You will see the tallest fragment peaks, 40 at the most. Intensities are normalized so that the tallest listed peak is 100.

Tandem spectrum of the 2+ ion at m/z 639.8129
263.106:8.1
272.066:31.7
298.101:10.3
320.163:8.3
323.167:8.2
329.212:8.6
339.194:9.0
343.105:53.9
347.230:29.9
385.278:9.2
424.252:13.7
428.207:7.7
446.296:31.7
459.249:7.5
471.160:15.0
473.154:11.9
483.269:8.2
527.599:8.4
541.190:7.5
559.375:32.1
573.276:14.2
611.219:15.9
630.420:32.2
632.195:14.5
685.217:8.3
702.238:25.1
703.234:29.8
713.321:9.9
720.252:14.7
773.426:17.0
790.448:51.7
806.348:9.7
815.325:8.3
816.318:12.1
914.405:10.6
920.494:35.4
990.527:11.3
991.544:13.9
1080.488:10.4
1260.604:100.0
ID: QC[+57.0215]AEC[+57.0215]ALVSLK
P(correct): 99%
Modifications: carbamidomethylation on C2 and carbamidomethylation on C5; Calculated mass: 1277.6108 Da; Precursor error: +0.4 ppm; Share of listed intensity explained: 47%; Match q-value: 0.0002; Protein match: Zinc finger FYVE domain-containing protein 21 (ZFYVE21, Q9BQ24); Protein positions: 95-105; Taxon: Homo sapiens; Measured neutral mass: 1277.611 Da; Stretches of unproven order: Q1-C2, A3-E4, S9-K11
Matched peaks: 343.105 b3-17, 790.448 y7, 630.420 y6, 559.375 y5, 272.066 b2-17, 446.296 y4, 347.230 y3, 702.238 b6-18, 773.426 y7-17, 471.160 b4-18, 720.252 b6, 990.527 y9, 329.212 y3-18, 815.325 b7-18

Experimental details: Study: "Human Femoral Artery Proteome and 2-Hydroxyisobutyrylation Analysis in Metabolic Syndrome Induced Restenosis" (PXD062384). The material is from Homo sapiens. Digestion was done with trypsin. The experiment used timsTOF Pro as its mass spectrometer. These are deconvoluted peaks, so an ion of higher charge, the precursor included, can appear at its 1+ m/z.